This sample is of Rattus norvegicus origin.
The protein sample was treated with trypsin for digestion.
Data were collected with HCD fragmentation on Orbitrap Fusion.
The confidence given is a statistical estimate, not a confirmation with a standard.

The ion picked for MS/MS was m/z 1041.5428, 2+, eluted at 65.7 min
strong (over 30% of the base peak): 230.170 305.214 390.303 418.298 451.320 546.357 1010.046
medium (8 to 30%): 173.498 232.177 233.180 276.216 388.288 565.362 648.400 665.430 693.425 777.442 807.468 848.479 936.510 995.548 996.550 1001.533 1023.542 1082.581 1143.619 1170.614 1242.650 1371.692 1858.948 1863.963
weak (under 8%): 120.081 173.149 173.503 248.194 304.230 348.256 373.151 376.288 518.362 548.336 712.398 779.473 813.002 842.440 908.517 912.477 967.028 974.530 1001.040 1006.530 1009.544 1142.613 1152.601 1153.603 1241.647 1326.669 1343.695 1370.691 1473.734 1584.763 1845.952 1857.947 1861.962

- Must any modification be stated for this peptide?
  Yes, a TMTpro tag on the N-terminus, oxidation on M10 and a TMTpro tag on K12.

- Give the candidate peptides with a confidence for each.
    [+304.2071]-IQFNESFAEM[+15.9949]NK[+304.2071]	0.99

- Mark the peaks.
  120.081,immonium F
305.214,whole tag
390.303,a1
418.298,b1
451.320,y1
518.362,a2
546.357,b2
548.336,y2-NH3
565.362,y2
648.400,y3-CH4SO
665.430,a3
693.425,b3
712.398,y3
777.442,y4-CH4SO
779.473,a4
807.468,b4
848.479,y5-CH4SO
908.517,a5
912.477,y5
936.510,b5
995.548,a6
996.550,a6 M+1
1009.544,p-CH4SO 2+
1023.542,b6
1082.581,y7-CH4SO
1142.613,a7
1152.601,b7-H2O
1170.614,b7
1241.647,b8
1370.691,b9
1371.692,b9 M+1